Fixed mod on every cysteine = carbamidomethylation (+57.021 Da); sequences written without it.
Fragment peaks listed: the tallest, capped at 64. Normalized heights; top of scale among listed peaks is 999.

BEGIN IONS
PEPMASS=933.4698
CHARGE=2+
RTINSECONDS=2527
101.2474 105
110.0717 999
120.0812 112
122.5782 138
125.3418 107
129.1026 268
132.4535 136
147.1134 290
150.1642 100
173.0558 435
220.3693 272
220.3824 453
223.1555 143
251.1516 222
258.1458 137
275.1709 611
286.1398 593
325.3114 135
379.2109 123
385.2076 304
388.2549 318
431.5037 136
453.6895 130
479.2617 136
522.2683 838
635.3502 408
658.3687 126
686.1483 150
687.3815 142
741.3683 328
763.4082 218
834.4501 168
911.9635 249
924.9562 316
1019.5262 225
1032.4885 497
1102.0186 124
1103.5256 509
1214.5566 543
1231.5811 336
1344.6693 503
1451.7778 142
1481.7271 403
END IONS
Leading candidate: (carb)-EIVHIQAGQCGNQIGAK
Estimated confidence: 45%
Other possibilities: (carb)-EIVHLQAGQCGNQIGAK (prob. 45%)
Neutral mass: 1864.925 Da
Fragment ions for the first candidate:
110.0717,immonium H
129.1026,y1-H2O
147.1134,y1
173.0558,b1
223.1555,internal HI-CO
251.1516,internal HI
258.1458,a2
275.1709,y3
286.1398,b2
379.2109,internal HIQ
385.2076,b3
388.2549,y4
522.2683,b4
635.3502,b5
687.3815,y7
741.3683,y14++
763.4082,b6
834.4501,b7
924.9562,parent-NH3++
1019.5262,b9
1032.4885,y10
1103.5256,y11
1214.5566,y12-NH3
1231.5811,y12
1344.6693,y13
1481.7271,y14

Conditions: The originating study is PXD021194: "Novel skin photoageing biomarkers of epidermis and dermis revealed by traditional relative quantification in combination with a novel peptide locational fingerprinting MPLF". Species sampled: Homo sapiens. Sample conditions: material: skin epidermis. The digestion used trypsin. MS2 spectra: HCD, acquired on Q Exactive.